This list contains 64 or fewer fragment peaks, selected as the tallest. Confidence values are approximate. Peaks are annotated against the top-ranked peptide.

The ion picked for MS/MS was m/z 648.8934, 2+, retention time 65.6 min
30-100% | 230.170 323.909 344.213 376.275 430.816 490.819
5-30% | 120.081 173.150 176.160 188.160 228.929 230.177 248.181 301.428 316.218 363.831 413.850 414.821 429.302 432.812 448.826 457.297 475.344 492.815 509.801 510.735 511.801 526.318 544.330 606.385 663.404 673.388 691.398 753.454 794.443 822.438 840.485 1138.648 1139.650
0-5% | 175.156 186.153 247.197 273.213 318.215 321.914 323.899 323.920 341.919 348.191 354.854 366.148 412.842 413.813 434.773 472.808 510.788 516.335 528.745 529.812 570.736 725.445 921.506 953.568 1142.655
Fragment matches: 376.28 = y1; 475.34 = y2; 606.39 = y3; 753.45 = y4; 840.49 = y5; 953.57 = y6; 344.21 = b1; 457.30 = b2; 544.33 = b3; 691.40 = b4; 822.44 = b5; 921.51 = b6; 526.32 = b3-H2O; 673.39 = b4-H2O; 316.22 = a1; 429.30 = a2; 516.34 = a3; 663.40 = a4; 794.44 = a5; 348.19 = internal ISF; 366.15 = internal SFM; 120.08 = imm(F); 230.17 = intact tag
Rank 1: (tmt)-NISFMVK(tmt)
Assignment confidence: secure, 99%
Molecular formula: C54[13C]8H103N11[15N]2O14S
Theoretical neutral mass: 1295.7677 Da
Intensity explained: 52%
Backbone bonds with an ion: 6 of 6
Measured neutral mass: 1295.772 Da
Stretches of unproven order: none

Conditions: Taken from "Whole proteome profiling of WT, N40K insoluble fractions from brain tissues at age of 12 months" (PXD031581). The sample comes from Mus musculus. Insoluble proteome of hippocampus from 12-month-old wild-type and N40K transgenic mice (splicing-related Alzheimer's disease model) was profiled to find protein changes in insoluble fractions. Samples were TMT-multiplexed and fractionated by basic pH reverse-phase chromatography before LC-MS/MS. Experimental condition: run type: fraction series; material: hippocampus; time: 12 months of age; extract: RIPA-insoluble fraction (8 M urea, 2% SDS); tmt mix: wild type and N40K transgenic; fraction: 34. The proteins underwent trypsin digestion. The mass spectrometer used was Q Exactive HF, with HCD as the fragmentation method.